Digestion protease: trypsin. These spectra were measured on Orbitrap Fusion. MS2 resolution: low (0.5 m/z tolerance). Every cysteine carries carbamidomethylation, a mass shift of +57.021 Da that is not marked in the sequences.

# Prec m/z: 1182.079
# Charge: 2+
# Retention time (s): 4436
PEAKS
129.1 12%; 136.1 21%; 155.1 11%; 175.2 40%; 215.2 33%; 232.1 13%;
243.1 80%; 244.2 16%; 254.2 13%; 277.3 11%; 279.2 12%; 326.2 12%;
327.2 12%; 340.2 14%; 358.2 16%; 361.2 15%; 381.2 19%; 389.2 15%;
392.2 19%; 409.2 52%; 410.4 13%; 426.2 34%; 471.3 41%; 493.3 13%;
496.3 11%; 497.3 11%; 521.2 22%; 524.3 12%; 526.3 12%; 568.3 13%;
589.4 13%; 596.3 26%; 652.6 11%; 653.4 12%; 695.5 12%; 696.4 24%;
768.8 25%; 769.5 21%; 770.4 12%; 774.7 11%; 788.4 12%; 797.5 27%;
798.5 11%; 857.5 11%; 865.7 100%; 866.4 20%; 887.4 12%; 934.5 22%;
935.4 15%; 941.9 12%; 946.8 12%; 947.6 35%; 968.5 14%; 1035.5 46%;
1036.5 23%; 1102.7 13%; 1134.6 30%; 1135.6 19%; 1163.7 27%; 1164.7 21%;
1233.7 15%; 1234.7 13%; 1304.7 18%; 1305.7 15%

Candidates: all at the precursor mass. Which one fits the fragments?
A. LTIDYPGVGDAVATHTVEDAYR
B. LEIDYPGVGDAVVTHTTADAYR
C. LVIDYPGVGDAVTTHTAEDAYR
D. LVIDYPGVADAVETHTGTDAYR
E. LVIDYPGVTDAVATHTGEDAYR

B - LEIDYPGVGDAVVTHTTADAYR. The matched b and y ions number 6 for A, 17 for B, 8 for C, 5 for D and 6 for E.

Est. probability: 99%
Ion assignments: 136.1 [Imm-Y], 175.2 [y1], 215.2 [a2], 243.1 [b2], 392.2 [y3-NH3], 409.2 [y3], 471.3 [b4], 524.3 [y4], 696.4 [y6], 788.4 [b7], 797.5 [y7], 798.5 [y7 13C], 865.7 [y17++], 887.4 [b8], 934.5 [y8], 935.4 [y8 13C], 1035.5 [y9], 1036.5 [y9 13C], 1134.6 [y10], 1135.6 [y10 13C], 1233.7 [y11], 1234.7 [y11 13C], 1304.7 [y12], 1305.7 [y12 13C]